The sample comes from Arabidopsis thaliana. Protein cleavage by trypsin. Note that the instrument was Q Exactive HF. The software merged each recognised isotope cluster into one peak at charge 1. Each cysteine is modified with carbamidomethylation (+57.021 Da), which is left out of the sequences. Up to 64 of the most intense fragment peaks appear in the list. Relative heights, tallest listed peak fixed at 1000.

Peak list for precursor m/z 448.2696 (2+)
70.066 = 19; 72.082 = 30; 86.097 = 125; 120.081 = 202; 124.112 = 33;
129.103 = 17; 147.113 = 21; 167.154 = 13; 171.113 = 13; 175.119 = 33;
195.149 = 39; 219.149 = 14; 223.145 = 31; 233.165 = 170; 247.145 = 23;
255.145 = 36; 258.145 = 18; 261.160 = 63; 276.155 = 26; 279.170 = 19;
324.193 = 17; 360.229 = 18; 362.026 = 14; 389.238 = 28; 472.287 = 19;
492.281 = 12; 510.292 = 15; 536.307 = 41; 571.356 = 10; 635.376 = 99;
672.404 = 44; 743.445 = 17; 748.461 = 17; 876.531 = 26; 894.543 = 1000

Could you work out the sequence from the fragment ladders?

The precursor at m/z 448.2696, charge 2+, has a neutral mass of 894.525 Da.

y ladder (C-terminus first), start = water + proton (19.018):
y1 147.113: +128.095 = K
y2 276.155: +129.042 = E
y3 389.238: +113.083 = L/I
y4 536.307: +147.069 = F
y5 635.376: +99.069 = V
y6 748.461: +113.085 = L/I
Final y -> MH+: 147.07 = F

b series | from N-terminus | start H+ (1.007):
b2 261.160: +260.153 = possibly F + L/I (order not shown)
b3 360.229: +99.069 = V

The peptide that matches is FLVFLEK, with a calculated mass of 894.521 Da. Note that the steps do not separate L from I.

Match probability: 90%
Alternative assignments: FIVFLEK, 5%
Fragment assignments for the first candidate:
ion	m/z
y1	147.113
y2	276.155
y3	389.238
y4	536.307
y5	635.376
y6	748.461
b2	261.160
b3	360.229
y1-H2O	129.103
y2-H2O	258.145
a2	233.165
immonium V	72.082
immonium L/I	86.097
immonium F	120.081